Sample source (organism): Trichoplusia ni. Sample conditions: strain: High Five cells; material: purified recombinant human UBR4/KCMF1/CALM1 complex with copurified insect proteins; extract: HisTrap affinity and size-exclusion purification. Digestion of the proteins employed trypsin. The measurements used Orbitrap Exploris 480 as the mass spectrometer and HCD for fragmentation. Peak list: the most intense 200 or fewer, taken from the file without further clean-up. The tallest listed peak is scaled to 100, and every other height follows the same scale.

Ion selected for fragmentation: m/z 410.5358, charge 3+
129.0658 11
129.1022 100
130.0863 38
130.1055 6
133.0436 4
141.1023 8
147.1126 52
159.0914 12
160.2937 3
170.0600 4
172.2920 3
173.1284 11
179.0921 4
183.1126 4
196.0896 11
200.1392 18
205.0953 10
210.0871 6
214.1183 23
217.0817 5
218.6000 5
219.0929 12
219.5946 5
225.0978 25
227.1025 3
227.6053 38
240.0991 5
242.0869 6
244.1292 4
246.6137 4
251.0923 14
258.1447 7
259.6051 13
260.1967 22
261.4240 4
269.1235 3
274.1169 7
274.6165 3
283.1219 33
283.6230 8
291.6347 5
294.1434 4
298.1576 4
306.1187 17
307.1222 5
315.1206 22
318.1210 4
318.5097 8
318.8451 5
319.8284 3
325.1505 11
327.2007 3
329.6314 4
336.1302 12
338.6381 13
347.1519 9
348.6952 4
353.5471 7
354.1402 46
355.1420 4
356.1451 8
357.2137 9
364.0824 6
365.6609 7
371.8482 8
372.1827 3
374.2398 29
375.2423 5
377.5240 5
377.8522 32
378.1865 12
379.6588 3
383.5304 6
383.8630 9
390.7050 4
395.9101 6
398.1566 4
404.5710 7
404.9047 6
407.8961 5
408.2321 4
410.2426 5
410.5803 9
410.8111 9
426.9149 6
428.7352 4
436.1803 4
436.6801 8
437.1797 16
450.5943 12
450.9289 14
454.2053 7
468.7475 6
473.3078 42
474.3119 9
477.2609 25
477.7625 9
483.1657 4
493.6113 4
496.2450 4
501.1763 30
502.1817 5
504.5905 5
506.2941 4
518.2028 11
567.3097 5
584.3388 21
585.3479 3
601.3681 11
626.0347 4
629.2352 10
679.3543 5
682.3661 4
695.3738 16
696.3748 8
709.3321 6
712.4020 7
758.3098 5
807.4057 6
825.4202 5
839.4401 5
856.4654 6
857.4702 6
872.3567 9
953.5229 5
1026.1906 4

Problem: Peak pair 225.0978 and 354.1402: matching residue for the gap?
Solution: The separation is 129.0424, consistent with glutamate (E) at residue mass 129.0426.

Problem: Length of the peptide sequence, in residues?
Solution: Residue count: 10.

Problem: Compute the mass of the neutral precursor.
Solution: Take the m/z, subtract 1.00728, multiply what remains by 3, and you get 1228.586 Da.

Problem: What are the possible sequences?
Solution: HSEM[Oxidation]QQVNLK 0.99

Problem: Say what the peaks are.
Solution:
mz,ion
129.1022,y1-H2O
130.0863,y1-NH3
130.1055,y1-H2O iso1
147.1126,y1
225.0978,b2
242.0869,b4-H2O²⁺
251.0923,b4²⁺
260.1967,y2
306.1187,b5-H2O²⁺
315.1206,b5²⁺
327.2007,internal VNL
336.1302,b3-H2O
354.1402,b3
355.1420,b3 iso1
357.2137,y3-NH3
374.2398,y3
375.2423,y3 iso1
437.1797,b4-CH4SO
473.3078,y4
474.3119,y4 iso1
483.1657,b4-H2O
501.1763,b4
502.1817,b4 iso1
584.3388,y5-NH3
601.3681,y5
629.2352,b5
712.4020,y6-NH3

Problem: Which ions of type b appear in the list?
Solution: b2, b3, b4 and b5.